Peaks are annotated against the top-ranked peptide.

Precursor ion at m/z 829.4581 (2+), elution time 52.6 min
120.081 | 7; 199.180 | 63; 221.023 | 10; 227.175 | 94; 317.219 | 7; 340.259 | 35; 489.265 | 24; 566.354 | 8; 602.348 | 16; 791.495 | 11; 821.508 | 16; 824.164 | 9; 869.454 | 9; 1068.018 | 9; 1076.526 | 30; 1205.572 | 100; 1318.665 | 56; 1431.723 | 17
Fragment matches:
y3+	317.219
y5+	489.265
y6+	602.348
y10+	1076.526
y11+	1205.572
y12+	1318.665
y13+	1431.723
b2+	227.175
b3+	340.259
a2+	199.180
Best hit: ILLIEDDMLIGDGIK
Conf.: almost certain, 99%
Chemical formula: C74H128N16O24S | Theoretical neutral mass: 1656.9008 Da | Precursor mass error: +0.5 ppm | Intensity explained: 85% | Residues whose order the peaks leave open: D6-L9, G11-D12, G13-K15

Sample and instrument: The digestion used trypsin. Tandem mass spectra were obtained on Q Exactive Plus.